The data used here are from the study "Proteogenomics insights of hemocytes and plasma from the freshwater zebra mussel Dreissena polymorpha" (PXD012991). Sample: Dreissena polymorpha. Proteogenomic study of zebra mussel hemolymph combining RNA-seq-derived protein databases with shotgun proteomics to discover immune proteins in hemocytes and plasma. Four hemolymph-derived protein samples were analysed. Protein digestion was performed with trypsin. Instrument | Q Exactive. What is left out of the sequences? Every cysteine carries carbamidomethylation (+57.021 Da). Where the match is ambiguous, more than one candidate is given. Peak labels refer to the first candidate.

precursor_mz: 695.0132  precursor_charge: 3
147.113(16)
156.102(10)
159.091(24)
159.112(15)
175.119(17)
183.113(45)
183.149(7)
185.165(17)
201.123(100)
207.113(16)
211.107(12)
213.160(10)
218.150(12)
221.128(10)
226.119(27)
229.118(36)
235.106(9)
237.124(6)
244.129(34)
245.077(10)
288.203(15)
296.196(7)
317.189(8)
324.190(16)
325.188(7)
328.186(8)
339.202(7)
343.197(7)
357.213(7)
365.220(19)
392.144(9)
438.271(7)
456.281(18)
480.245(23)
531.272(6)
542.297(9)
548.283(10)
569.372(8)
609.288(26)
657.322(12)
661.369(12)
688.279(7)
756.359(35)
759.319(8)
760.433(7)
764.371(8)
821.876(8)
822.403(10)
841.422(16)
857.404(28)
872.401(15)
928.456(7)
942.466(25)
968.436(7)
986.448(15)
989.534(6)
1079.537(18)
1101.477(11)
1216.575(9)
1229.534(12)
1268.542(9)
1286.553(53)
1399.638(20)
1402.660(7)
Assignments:
147.11  y1 +K
218.15  y2 +A
365.22  y3 +F
183.11  y3²⁺
480.25  y4 +D
609.29  y5 +E
756.36  y6 +F
857.40  y7 +T
986.45  y8 +E
1101.48  y9 +D
1229.53  y11 +GA
1286.55  y12 +G
1399.64  y13 +I
764.37  y14²⁺ +K
821.88  y15²⁺ +D
229.12  b2 +EV
968.44  y8-H2O
1268.54  y12-H2O
211.11  b2-H2O
324.19  b3-H2O
201.12  a2
185.17  int VI-CO
213.16  int VI
244.13  int DK
245.08  int DE
328.19  int IVD
343.20  int VDK
357.21  int DKI
392.14  int FED
456.28  int IVDK
Sequences that fit:
1. EVIVDKIGGADETFEDFAK (confidence 99%)
Mods: none; Calculated mass: 2082.0157 Da; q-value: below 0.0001; Protein's organism: Dreissena polymorpha